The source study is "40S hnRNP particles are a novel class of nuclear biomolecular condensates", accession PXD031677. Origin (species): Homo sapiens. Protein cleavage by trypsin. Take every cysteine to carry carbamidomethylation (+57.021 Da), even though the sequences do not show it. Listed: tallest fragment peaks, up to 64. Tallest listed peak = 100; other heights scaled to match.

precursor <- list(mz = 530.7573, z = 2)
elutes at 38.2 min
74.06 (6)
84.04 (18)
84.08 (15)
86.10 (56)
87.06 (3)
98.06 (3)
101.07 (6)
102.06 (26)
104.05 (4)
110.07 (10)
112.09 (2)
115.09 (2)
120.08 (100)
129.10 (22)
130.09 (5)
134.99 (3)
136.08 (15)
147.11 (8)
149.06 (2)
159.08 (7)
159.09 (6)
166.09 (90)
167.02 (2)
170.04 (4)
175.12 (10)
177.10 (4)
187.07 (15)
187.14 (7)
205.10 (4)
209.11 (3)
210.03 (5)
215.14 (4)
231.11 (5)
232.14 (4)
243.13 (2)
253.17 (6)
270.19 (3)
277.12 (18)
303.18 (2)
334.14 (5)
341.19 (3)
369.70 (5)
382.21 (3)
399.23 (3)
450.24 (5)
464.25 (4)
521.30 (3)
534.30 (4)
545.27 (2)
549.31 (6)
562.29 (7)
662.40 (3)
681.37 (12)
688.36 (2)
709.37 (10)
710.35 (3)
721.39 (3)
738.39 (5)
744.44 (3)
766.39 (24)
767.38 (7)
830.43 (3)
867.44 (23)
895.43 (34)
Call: IREYFGEF
P(correct): 99%
Lower-ranked matches: n/a
Modified residues: none; Source protein: Heterogeneous nuclear ribonucleoprotein A/B (HNRNPAB, Q99729); Position in protein: 170-177; Protein's organism: Homo sapiens; Observed mass: 1059.500 Da; Residues the ladder does not order: I1-R2
Assigned peaks: imm(E-H2O) (84.04), imm(L/I) (86.10), imm(E) (102.06), imm(R-NH3) (112.09), imm(F) (120.08), imm(Y) (136.08), GE-CO internal (159.08), y1 (166.09), FG-CO internal (177.10), GE internal (187.07), FG internal (205.10), b2-NH3 (253.17), b2 (270.19), y2-H2O (277.12), y3-H2O (334.14), b3-NH3 (382.21), b3 (399.23), a4 (534.30), b4-NH3 (545.27), b4 (562.29), a5 (681.37), b5 (709.37), a6 (738.39), b6 (766.39), a7 (867.44), b7 (895.43)